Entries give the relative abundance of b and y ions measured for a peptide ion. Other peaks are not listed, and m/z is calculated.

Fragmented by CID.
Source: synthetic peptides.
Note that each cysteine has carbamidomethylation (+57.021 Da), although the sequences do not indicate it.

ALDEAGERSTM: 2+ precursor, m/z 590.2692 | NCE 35
185.13 11 b(2)
251.11 24 y(2)
300.16 21 b(3)
312.14 3 y(5)^2
338.14 12 y(3)
376.17 20 y(7)^2
421.70 4 b(8)^2
429.20 26 b(4)
465.22 5 b(9)^2
494.24 55 y(4)
498.21 58 y(9)^2
500.24 34 b(5)
515.74 65 b(10)^2
554.75 15 y(10)^2
557.26 51 b(6)
623.28 12 y(5)
680.30 100 y(6)
686.30 12 b(7)
751.34 60 y(7)
842.40 23 b(8)
880.38 18 y(8)
929.43 26 b(9)
995.41 69 y(9)
1030.48 34 b(10)

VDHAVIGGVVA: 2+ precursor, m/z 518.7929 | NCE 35
189.12 12 y(2)
402.23 5 y(5)
411.75 2 y(9)^2
423.20 3 b(4)
424.73 36 b(9)^2
474.27 100 b(10)^2
635.35 11 b(6)
692.37 2 b(7)
749.39 3 b(8)
848.46 82 b(9)
947.53 1 b(10)

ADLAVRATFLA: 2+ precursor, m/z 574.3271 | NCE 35
203.14 5 y(2)
300.16 3 b(3)
350.21 14 y(3)
371.19 5 b(4)
389.23 2 y(7)^2
399.73 5 b(8)^2
451.26 4 y(4)
470.26 6 b(5)
473.26 16 b(9)^2
481.30 5 y(9)^2
522.29 6 y(5)
529.80 100 b(10)^2
538.81 5 y(10)^2
626.36 6 b(6)
678.39 10 y(6)
697.40 6 b(7)
777.46 10 y(7)
798.45 41 b(8)
848.50 8 y(8)
945.52 30 b(9)
961.58 1 y(9)

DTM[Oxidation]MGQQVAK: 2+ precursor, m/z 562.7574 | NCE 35
217.08 2 b(2)
218.15 20 y(2)
317.22 12 y(3)
364.12 35 b(3)
445.28 19 y(4)
454.72 100 y(8)^2
495.16 19 b(4)
505.24 16 y(9)^2
552.18 7 b(5)
573.34 7 y(5)
630.36 80 y(6)
680.24 11 b(6)
761.40 62 y(7)
808.30 9 b(7)
907.36 23 b(8)
908.43 15 y(8)
978.40 26 b(9)

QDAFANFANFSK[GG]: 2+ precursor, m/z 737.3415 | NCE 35
244.09 8 b(2)
261.16 35 y(1)
315.13 19 b(3)
348.19 78 y(2)
462.20 15 b(4)
471.23 1 y(7)^2
495.26 61 y(3)
506.75 1 y(8)^2
533.24 11 b(5)
580.28 8 y(9)^2
609.30 79 y(4)
615.80 4 y(10)^2
647.28 13 b(6)
673.31 2 y(11)^2
680.34 100 y(5)
794.35 11 b(7)
827.40 71 y(6)
865.38 14 b(8)
941.45 83 y(7)
979.43 17 b(9)
1012.48 76 y(8)
1126.50 21 b(10)
1159.55 31 y(9)
1213.53 17 b(11)
1230.59 21 y(10)
1345.62 2 y(11)

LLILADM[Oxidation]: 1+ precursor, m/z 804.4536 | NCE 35
227.18 4 b(2)
281.08 23 y(2)
340.26 45 b(3)
352.12 27 y(3)
453.34 33 b(4)
465.20 99 y(4)
524.38 80 b(5)
578.29 54 y(5)
639.41 100 b(6)
691.37 5 y(6)

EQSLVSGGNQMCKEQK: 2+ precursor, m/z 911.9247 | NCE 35
258.11 1 b(2)
275.17 2 y(2)
345.14 3 b(3)
404.21 4 y(3)
458.22 5 b(4)
532.31 6 y(4)
533.24 1 y(8)^2
557.29 7 b(5)
561.76 2 y(9)^2
590.27 3 y(10)^2
633.78 3 y(11)^2
644.33 7 b(6)
683.32 15 y(12)^2
692.34 17 y(5)
701.35 5 b(7)
710.32 4 b(13)^2
739.86 12 y(13)^2
774.84 11 b(14)^2
783.37 46 y(14)^2
823.38 17 y(6)
838.87 27 b(15)^2
847.40 21 y(15)^2
872.41 3 b(9)
951.44 3 y(7)
1000.47 2 b(10)
1065.48 4 y(8)
1122.50 17 y(9)
1131.51 3 b(11)
1179.52 34 y(10)
1266.56 100 y(11)
1365.62 17 y(12)
1419.64 6 b(13)
1478.71 2 y(13)
1548.68 11 b(14)
1565.74 4 y(14)

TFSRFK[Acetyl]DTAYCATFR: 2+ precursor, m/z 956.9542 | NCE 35
423.24 1 y(3)
492.26 3 b(4)
494.27 3 y(4)
552.74 3 y(9)^2
637.80 2 y(10)^2
639.32 3 b(5)
654.30 5 y(5)
789.38 3 y(12)^2
796.36 1 b(13)^2
809.43 7 b(6)
817.37 10 y(6)
832.90 3 y(13)^2
888.40 9 y(7)
906.43 3 y(14)^2
924.46 100 b(7)
989.45 94 y(8)
1025.51 3 b(8)
1096.54 6 b(9)
1104.48 14 y(9)
1259.61 9 b(10)
1274.58 10 y(10)
1419.64 4 b(11)
1421.65 12 y(11)
1490.67 5 b(12)
1591.72 3 b(13)
1738.79 4 b(14)

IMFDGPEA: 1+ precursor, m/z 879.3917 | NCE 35
316.15 27 y(3)
373.17 39 y(4)
488.20 39 y(5)
507.23 20 b(4)
564.25 17 b(5)
635.27 100 y(6)
661.30 5 b(6)
766.31 9 y(7)
790.34 63 b(7)

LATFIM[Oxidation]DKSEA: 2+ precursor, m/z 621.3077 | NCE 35
185.13 2 b(2)
219.10 2 y(2)
286.18 7 b(3)
306.13 2 y(3)
405.19 6 y(7)^2
433.24 6 b(4)
434.22 4 y(4)
468.75 4 b(8)^2
478.72 3 y(8)^2
512.26 11 b(9)^2
529.25 44 y(9)^2
546.33 11 b(5)
549.25 10 y(5)
564.77 10 y(10)^2
576.78 100 b(10)^2
693.36 6 b(6)
696.29 23 y(6)
808.39 5 b(7)
809.37 26 y(7)
936.49 18 b(8)
956.44 14 y(8)
1023.52 20 b(9)
1057.49 16 y(9)
1128.52 2 y(10)
1152.56 2 b(10)

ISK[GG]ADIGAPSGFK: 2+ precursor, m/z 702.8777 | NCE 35
294.18 2 y(2)
303.67 3 y(6)^2
332.18 1 y(7)^2
351.20 5 y(3)
371.71 7 b(6)^2
388.72 5 y(8)^2
400.22 5 b(7)^2
438.23 4 y(4)
443.26 19 b(3)
484.26 3 b(9)^2
514.30 37 b(4)
527.78 4 b(10)^2
535.29 80 y(5)
556.29 7 b(11)^2
602.82 98 y(11)^2
606.32 20 y(6)
629.33 33 b(5)
646.34 80 y(12)^2
663.35 100 y(7)
742.41 43 b(6)
776.43 45 y(8)
799.43 15 b(7)
870.47 45 b(8)
891.46 61 y(9)
962.49 78 y(10)
967.52 2 b(9)
1054.55 2 b(10)
1111.57 1 b(11)
1204.63 4 y(11)
1258.64 8 b(12)
1291.66 1 y(12)

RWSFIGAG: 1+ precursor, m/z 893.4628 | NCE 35
317.18 5 y(4)
343.19 15 b(2)
430.22 9 b(3)
464.25 1 y(5)
551.28 1 y(6)
577.29 18 b(4)
690.37 40 b(5)
737.36 9 y(7)
747.39 28 b(6)
818.43 100 b(7)

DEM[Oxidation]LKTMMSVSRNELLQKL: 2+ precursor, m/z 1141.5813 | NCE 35
392.11 6 b(3)
501.34 6 y(4)
614.42 6 y(5)
713.33 3 b(12)^2
743.47 3 y(6)
825.44 6 y(14)^2
857.51 9 y(7)
865.38 3 b(7)
889.49 12 y(15)^2
891.42 6 b(15)^2
946.03 6 y(16)^2
947.96 9 b(16)^2
996.42 6 b(8)
1011.99 28 b(17)^2
1013.61 9 y(8)
1019.55 16 y(17)^2
1076.03 81 b(18)^2
1083.45 100 b(9)
1100.64 75 y(9)
1199.71 6 y(10)
1286.74 16 y(11)
1417.78 12 y(12)
1425.65 6 b(12)
1548.82 9 y(13)
1649.87 16 y(14)
1668.74 9 b(14)
1781.82 6 b(15)
1894.91 12 b(16)

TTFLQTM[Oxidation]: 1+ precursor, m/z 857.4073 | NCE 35
267.10 11 y(2)
350.17 18 b(3)
395.16 42 y(3)
463.26 38 b(4)
508.24 45 y(4)
591.31 100 b(5)
655.31 63 y(5)
692.36 72 b(6)
756.36 3 y(6)